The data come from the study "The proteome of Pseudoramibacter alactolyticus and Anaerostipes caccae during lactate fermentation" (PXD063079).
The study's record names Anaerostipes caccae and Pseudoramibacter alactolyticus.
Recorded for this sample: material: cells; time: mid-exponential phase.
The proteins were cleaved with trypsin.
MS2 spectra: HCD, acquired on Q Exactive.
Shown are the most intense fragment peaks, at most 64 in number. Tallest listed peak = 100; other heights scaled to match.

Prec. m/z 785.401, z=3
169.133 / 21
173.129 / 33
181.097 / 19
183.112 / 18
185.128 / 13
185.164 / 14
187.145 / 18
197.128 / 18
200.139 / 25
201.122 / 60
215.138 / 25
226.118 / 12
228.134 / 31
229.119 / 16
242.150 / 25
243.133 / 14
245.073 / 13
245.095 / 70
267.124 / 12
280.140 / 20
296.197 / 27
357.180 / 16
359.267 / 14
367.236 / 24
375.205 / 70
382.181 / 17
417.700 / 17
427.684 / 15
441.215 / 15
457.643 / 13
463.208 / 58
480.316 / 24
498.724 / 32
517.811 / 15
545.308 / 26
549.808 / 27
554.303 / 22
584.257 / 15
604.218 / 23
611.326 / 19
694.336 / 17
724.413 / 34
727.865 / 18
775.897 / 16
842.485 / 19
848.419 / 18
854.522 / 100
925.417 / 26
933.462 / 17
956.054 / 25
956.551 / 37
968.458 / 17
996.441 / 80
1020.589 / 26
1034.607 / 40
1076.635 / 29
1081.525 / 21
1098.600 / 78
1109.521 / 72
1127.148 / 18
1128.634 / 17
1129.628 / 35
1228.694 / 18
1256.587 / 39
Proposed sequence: AAHLPGM[Oxidation]C[Carbamidomethyl]AALFPM[Oxidation]PVIGIPMK (confidence 0.90)
PTMs: oxidation on M7, carbamidomethylation on C8 and oxidation on M14 | Intensity explained: 48% | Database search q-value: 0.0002 | Protein's organism: Anaerostipes caccae | Precursor neutral mass: 2353.181 Da | Order not fixed by the main ion series: A1-H3, L4-M7, P13-M14, P15-I17, G18-I19, P20-K22
Fragment assignments: y3+ (375.205), y5+ (545.308), y8+ (854.522), y10+ (1098.600), y10++ (549.808), b3+ (280.140), b7+ (694.336), b8++ (427.684), b9+ (925.417), b9++ (463.208), b10+ (996.441), b10++ (498.724), b11+ (1109.521), b12+ (1256.587), y10-CH4SO+ (1034.607), y10-CH4SO++ (517.811), a11+ (1081.525), int. PVIG (367.236), int. PM[Oxidation]PV (441.215), int. PVIGI (480.316), int. PM[Oxidation]PVI (554.303), int. PGM[Oxidation]C[Carbamidomethyl]AA (604.218), int. PM[Oxidation]PVIG (611.326)